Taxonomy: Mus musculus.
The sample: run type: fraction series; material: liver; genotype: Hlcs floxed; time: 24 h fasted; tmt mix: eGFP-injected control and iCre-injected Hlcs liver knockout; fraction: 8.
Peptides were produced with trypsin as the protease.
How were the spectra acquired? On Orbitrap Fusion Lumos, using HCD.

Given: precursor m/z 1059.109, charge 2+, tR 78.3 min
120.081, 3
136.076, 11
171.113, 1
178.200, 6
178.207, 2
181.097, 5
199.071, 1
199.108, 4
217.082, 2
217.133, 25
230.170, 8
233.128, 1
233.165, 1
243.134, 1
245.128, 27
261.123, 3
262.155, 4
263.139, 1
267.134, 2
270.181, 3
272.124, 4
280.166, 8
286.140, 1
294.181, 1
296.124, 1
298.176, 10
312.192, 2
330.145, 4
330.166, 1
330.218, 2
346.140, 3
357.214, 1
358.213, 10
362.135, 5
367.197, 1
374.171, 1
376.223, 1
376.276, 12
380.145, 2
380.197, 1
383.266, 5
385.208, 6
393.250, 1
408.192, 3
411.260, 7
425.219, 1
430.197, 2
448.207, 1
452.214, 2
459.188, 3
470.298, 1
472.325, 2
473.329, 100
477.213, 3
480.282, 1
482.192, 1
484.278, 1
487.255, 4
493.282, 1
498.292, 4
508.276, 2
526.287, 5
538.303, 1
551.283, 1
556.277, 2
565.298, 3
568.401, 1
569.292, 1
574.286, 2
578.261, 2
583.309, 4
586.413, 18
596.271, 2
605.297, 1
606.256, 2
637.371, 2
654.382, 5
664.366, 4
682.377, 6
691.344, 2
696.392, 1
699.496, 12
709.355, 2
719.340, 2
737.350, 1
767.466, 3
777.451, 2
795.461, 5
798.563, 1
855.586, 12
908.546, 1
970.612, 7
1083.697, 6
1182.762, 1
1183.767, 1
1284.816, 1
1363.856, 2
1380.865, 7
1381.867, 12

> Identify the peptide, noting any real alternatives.
ESYPFLPTVIDGVLLPK(+229.16) - almost certain

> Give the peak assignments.
376.276: y1, 473.329: y2, 586.413: y3, 699.496: y4, 798.563: y5, 855.586: y6, 970.612: y7, 1083.697: y8, 1182.762: y9, 1380.865: y11, 217.082: b2, 380.145: b3, 737.350: b6, 568.401: y3-H2O, 199.071: b2-H2O, 362.135: b3-H2O, 459.188: b4-H2O, 606.256: b5-H2O, 719.340: b6-H2O, 709.355: a6, 171.113: int. PT-CO, 181.097: int. PT-H2O, 199.108: int. PT, 217.133: int. PF-CO, 233.128: int. YP-CO, 245.128: int. PF, 261.123: int. YP, 270.181: int. GVL, 272.124: int. DGV, 280.166: int. PTV-H2O, 286.140: int. IDG, 294.181: int. LPT-H2O, 298.176: int. PTV, 312.192: int. LPT, 358.213: int. PFL, 383.266: int. GVLL, 385.208: int. VIDG, 408.192: int. YPF, 411.260: int. LPTV, 526.287: int. PTVID, 583.309: int. PTVIDG, 120.081: imm(F), 136.076: imm(Y), 230.170: intact tag, 1183.767: y9 isotope, 1381.867: y11 isotope

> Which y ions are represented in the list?
y1, y2, y3, y4, y5, y6, y7, y8, y9 and y11.

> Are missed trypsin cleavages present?
None.